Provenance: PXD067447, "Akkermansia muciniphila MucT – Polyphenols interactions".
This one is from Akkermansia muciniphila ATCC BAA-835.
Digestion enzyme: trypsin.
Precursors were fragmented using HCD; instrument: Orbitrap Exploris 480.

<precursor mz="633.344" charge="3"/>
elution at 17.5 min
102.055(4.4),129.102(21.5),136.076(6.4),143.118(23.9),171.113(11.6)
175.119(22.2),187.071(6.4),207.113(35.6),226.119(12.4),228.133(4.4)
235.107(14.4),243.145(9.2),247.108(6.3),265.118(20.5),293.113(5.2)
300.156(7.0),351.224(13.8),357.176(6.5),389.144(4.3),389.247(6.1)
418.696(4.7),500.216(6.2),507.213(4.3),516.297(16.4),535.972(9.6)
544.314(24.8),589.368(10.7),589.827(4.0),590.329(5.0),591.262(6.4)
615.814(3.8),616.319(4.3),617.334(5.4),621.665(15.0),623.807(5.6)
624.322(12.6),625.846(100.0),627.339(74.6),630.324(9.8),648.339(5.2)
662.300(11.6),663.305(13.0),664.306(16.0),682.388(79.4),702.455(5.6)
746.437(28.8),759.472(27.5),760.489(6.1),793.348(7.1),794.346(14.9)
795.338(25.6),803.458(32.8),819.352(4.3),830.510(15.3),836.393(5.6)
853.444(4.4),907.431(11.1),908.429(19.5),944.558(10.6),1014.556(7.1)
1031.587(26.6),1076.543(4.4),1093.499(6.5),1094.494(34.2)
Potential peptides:
#1 EYNKIYGVTEERLKR (secure)
Calculated mass: 1897.0058 Da
Bonds covered: 8 of 14
Residues the ladder does not order: G7-E10, E11-K14
Fragment annotation:
175.12,y(1)
351.22,y(5)^2
544.31,y(9)^2
625.85,y(10)^2
682.39,y(11)^2
746.44,y(12)^2
803.46,y(13)^2
535.97,y(13)^3
590.33,y(14)^3
293.11,b(2)
648.34,b(5)
617.33,y(10)-17^2
389.14,b(3)-18
630.32,b(5)-18
853.44,b(14)-18^2
102.06,a(1)
265.12,a(2)
627.34,precursor-18^3
243.15,NK internal
136.08,immonium Y